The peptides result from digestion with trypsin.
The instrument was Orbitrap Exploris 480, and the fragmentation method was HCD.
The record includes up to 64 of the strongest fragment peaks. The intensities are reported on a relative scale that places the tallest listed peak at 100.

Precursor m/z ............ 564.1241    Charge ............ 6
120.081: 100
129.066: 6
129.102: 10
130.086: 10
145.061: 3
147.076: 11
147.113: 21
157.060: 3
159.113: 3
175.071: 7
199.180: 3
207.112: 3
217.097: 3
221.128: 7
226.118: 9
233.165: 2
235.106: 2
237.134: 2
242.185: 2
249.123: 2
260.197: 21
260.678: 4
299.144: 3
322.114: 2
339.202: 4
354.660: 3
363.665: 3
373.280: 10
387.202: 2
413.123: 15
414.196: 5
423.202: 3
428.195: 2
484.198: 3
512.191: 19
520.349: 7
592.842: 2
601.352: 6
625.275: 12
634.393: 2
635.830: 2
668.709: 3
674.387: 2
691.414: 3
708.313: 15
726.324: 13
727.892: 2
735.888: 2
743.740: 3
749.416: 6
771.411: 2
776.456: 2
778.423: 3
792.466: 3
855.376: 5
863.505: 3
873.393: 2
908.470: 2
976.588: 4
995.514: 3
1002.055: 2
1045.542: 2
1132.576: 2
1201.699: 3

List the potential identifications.
DC(+57.02)HVLTFSSSGSVSDHLVLHPQLATGNFIIK 99%

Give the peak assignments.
[(120.081, "imm. F"), (260.197, "y2"), (147.113, "y1"), (512.191, "b4"), (413.123, "b3"), (708.313, "b6-18"), (726.324, "b6"), (625.275, "b5"), (147.076, "int(SS-28)"), (129.102, "y1-18"), (130.086, "y1-17"), (373.280, "y3"), (226.118, "int(PQ)"), (520.349, "y4"), (175.071, "int(SS)"), (221.128, "int(TF-28)"), (601.352, "y11^2"), (749.416, "y21^3"), (855.376, "b7-18"), (339.202, "int(PQL)"), (260.678, "y4^2"), (976.588, "y9"), (157.060, "int(SS-18)"), (145.061, "int(SG)"), (207.112, "int(FS-28)"), (691.414, "y6"), (792.466, "y7"), (863.505, "y8"), (484.198, "a4"), (354.660, "b6-18^2"), (778.423, "y22^3"), (217.097, "int(FS-18)"), (1201.699, "y11"), (363.665, "b6^2"), (428.195, "b7-18^2"), (235.106, "int(FS)"), (634.393, "y5"), (592.842, "y11-17^2"), (873.393, "b7"), (237.134, "int(HV)"), (242.185, "y2-18"), (674.387, "y6-17"), (249.123, "int(TF)"), (1002.055, "y18^2")]

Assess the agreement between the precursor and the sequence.
Error in ppm: -0.6 (calculated m/z 564.1245).